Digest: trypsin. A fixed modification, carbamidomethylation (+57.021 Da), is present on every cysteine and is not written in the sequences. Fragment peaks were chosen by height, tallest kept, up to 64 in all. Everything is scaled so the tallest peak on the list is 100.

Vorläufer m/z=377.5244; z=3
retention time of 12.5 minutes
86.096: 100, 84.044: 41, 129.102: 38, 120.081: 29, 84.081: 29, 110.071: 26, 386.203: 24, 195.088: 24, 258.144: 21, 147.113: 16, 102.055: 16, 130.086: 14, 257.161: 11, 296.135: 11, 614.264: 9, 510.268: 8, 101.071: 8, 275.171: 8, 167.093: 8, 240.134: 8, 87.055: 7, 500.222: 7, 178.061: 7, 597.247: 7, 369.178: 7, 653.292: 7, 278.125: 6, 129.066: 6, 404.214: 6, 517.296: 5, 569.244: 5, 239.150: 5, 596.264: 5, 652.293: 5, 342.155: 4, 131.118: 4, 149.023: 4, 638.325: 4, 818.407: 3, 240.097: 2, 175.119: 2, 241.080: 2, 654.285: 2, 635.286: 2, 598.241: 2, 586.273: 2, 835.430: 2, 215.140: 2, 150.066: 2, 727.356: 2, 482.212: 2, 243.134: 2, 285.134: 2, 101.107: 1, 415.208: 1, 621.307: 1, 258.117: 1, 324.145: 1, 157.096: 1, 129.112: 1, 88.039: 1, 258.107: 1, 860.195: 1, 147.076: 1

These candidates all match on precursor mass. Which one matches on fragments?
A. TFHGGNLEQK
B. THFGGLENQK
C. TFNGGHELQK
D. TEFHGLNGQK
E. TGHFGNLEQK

Answer: E
b and y ions matched in the spectrum: 7 for A, 3 for B, 4 for C, 3 for D and 9 for E.

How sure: 99%
Interpreted peaks: 84.044 (Imm-E-H2O), 84.081 (Imm-K-NH3), 86.096 (Imm-L/I), 87.055 (Imm-N), 101.071 (Imm-Q), 101.107 (Imm-K), 102.055 (Imm-E), 110.071 (Imm-H), 120.081 (Imm-F), 129.102 (y1-H2O), 130.086 (y1-NH3), 147.113 (y1), 167.093 (internal-GH-CO), 195.088 (internal-GH), 215.140 (internal-LE-CO), 240.097 (internal-EQ-H2O), 243.134 (internal-LE), 257.161 (y2-H2O), 258.107 (internal-EQ), 258.144 (y2-NH3), 275.171 (y2), 278.125 (b3-H2O), 285.134 (internal-HF), 296.135 (b3), 342.155 (internal-GHF), 386.203 (y3-H2O), 404.214 (y3), 482.212 (b5-H2O), 500.222 (b5), 517.296 (y4), 586.273 (a6), 597.247 (b6-NH3), 614.264 (b6), 727.356 (b7), 818.407 (y7-NH3), 835.430 (y7)